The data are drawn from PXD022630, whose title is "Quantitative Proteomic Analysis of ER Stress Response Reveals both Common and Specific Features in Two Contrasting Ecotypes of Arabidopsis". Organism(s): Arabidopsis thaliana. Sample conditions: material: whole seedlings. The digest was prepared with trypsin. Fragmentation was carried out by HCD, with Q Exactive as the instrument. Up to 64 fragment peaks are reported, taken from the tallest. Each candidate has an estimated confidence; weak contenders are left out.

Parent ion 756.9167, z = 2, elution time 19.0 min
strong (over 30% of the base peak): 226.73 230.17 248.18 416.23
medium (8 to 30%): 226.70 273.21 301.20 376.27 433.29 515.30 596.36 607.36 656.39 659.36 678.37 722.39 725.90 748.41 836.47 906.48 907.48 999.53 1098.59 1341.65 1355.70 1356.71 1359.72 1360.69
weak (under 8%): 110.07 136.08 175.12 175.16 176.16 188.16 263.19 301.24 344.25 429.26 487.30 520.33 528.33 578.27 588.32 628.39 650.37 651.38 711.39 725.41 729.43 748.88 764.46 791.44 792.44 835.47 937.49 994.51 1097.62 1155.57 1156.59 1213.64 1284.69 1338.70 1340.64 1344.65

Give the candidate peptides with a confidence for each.
(tmt)-AN(deam)VYLDSSGK(tmt), probability 0.99

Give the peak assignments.
imm Y	136.08
cleaved tag	230.17
a1	273.21
b1	301.20
y1	376.27
b2	416.23
y2	433.29
a3	487.30
b3	515.30
y3	520.33
y4	607.36
a4	650.37
b4	678.37
y5	722.39
precursor-NH3++	748.41
b5	791.44
y6	835.47
b6	906.48
y8	1097.62

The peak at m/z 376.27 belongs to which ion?
The m/z 376.27 peak is y1, meaning the last residue (K), charge 1+.

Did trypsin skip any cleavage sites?
No site was missed.

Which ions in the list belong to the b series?
b1, b2, b3, b4, b5 and b6.

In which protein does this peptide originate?
ACT domain-containing protein ACR11 (ACR11, Q9FZ47), residues 127 to 136; it is shared, with other genes numbering 1.